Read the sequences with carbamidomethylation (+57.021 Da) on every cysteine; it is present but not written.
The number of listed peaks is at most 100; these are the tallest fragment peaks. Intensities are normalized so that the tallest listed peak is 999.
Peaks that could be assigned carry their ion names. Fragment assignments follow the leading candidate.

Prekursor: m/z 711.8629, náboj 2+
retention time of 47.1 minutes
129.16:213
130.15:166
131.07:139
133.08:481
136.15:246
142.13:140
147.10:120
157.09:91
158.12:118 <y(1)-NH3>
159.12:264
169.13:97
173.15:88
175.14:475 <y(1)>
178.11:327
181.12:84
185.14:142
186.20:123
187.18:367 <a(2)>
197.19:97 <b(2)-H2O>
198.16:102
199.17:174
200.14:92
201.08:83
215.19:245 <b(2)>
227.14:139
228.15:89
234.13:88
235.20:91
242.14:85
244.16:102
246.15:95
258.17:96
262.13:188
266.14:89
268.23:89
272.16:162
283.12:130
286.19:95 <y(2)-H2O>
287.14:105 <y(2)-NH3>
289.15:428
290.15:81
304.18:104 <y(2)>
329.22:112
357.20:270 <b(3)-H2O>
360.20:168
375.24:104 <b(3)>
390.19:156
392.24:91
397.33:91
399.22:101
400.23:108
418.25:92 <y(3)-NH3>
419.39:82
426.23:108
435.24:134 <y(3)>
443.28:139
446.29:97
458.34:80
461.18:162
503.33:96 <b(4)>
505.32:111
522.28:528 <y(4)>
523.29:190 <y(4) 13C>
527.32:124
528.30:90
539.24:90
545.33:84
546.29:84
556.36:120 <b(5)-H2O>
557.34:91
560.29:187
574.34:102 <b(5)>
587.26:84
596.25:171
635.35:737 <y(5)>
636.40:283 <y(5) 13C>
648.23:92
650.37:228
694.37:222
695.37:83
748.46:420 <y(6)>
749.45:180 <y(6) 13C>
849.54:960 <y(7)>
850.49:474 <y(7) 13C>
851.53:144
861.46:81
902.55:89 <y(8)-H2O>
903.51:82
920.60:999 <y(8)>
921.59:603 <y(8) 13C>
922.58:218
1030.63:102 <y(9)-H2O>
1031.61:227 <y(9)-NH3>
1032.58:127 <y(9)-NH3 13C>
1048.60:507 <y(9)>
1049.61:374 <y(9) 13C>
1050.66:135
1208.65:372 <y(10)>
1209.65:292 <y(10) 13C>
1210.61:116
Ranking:
#1 LTCQATILSMER, probability 0.99
Modified residues: only the fixed ones; Formula: C58H103N17O20S2; Theoretical neutral mass: 1421.7007 Da; Precursor error: +7.4 ppm; Explained intensity: 52%; Precursor neutral mass: 1421.711 Da

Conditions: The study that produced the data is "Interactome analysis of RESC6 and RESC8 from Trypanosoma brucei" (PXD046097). Taxon: Trypanosoma brucei. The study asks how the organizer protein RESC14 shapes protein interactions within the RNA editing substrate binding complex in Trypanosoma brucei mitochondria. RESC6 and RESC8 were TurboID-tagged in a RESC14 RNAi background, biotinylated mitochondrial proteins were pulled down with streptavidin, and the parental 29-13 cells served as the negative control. Recorded for this sample: strain: procyclic form 29-13; material: mitochondrial extract; extract: streptavidin pulldown of biotinylated proteins; genotype: RESC8-TurboID, RESC14 RNAi. Digestion of the proteins employed trypsin. Acquired on Orbitrap Fusion Lumos with HCD. Expect fragment mass errors of up to 0.5 m/z.